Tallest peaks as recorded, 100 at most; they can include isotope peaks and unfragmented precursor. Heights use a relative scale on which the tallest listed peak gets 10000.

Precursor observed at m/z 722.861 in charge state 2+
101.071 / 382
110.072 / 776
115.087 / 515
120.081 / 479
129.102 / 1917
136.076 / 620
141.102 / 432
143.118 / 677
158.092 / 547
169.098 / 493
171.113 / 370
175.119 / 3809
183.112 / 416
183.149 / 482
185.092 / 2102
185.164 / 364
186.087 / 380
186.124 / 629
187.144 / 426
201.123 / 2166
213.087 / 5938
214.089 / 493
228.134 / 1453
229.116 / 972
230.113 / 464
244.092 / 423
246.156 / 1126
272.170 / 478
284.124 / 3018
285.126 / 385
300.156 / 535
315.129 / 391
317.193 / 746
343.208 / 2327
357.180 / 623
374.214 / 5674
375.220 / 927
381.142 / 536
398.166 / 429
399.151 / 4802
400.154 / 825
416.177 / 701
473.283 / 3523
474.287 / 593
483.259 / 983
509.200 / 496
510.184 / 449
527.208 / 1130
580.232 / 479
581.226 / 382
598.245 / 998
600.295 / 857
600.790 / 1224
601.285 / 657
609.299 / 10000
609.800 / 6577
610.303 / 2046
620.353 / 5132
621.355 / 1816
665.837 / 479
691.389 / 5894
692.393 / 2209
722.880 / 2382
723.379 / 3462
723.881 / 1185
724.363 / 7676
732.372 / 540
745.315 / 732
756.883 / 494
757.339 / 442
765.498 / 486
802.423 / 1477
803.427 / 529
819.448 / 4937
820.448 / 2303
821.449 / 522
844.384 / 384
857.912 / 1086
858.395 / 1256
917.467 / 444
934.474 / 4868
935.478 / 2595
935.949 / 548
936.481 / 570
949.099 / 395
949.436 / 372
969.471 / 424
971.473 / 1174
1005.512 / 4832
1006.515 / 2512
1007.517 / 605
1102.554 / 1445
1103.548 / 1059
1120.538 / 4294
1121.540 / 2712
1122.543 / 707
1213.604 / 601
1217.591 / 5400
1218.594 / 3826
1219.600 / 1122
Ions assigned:
175.119: y1 +R
246.156: y2 +A
317.193: y3 +A
374.214: y4 +G
473.283: y5 +V
620.353: y6 +F
691.389: y7 +A
819.448: y8 +Q
934.474: y9 +D
1005.512: y10 +A
1120.538: y11 +D
1217.591: y12 +P
609.299: y12^2
665.837: y13^2 +L
228.134: b3 +GGL
158.092: y1-NH3
802.423: y8-NH3
600.295: y12-H2O^2
600.790: y12-NH3^2
143.118: internal GL-CO
171.113: internal GL
185.092: internal PD-CO
213.087: internal PD
244.092: internal DQ
284.124: internal PDA
315.129: internal ADQ
399.151: internal PDAD
527.208: internal PDADQ
598.245: internal PDADQA
101.071: imm. Q
120.081: imm. F
214.089: internal PD isotope
285.126: internal PDA isotope
375.220: y4 isotope
400.154: internal PDAD isotope
474.287: y5 isotope
609.800: y12^2 isotope
610.303: y12^2 2nd isotope
621.355: y6 isotope
692.393: y7 isotope
803.427: y8-NH3 isotope
820.448: y8 isotope
821.449: y8 2nd isotope
935.478: y9 isotope
936.481: y9 2nd isotope
1006.515: y10 isotope
1007.517: y10 2nd isotope
1121.540: y11 isotope
1122.543: y11 2nd isotope
1218.594: y12 isotope
1219.600: y12 2nd isotope
Candidate peptides:
- GGLPDADQAFVGAAR - 99%
Monoisotopic mass: 1443.7106 Da; Bond coverage: 13 of 14; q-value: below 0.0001; Taxon: Frankia alni

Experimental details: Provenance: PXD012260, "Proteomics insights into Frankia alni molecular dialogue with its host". Sample: Frankia alni ACN14a. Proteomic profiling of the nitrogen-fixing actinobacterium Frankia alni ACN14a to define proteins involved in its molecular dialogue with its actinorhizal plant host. Conditions of this sample: strain: ACN14a. Digestion: trypsin. Acquisition was done on Q Exactive.